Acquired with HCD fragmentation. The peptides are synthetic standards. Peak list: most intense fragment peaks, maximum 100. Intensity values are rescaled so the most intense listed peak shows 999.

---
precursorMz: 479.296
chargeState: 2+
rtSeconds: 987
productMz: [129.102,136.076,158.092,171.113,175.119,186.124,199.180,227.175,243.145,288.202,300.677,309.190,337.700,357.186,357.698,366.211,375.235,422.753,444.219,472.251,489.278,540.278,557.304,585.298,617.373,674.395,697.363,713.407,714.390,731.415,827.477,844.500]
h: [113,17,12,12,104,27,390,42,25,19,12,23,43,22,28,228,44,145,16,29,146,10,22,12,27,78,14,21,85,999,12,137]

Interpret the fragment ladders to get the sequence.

Precursor at m/z 479.296 and 2+, hence neutral mass 956.577 Da.

y series from the C-terminal end, starting value H2O + H+ (19.018):
y1 175.119: +156.101 = R
y2 288.202: +113.083 = L/I
y3 375.235: +87.033 = S
y4 489.278: +114.043 = N
y5 617.373: +128.095 = K
y6 674.395: +57.022 = G
y7 731.415: +57.020 = G
y8 844.500: +113.085 = L/I
The gap from the last y ion to the whole peptide (MH+) is 113.08, which corresponds to L/I

matched_peptide = IIGGKNSLR; calculated_mass = 956.577 Da. The ladders do not distinguish L from I.

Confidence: secure, 99%
Peak assignments:
158.092 → y1-NH3
171.113 → IG internal
175.119 → y1
186.124 → GK internal
199.180 → a2
227.175 → b2
243.145 → KN internal
288.202 → y2
300.677 → y5-NH3++
309.190 → y5++
337.700 → y6++
357.186 → GGKN internal
357.698 → y7-NH3++
366.211 → y7++
375.235 → y3
422.753 → y8++
472.251 → y4-NH3
489.278 → y4
617.373 → y5
674.395 → y6
713.407 → y7-H2O
714.390 → y7-NH3
731.415 → y7
827.477 → y8-NH3
844.500 → y8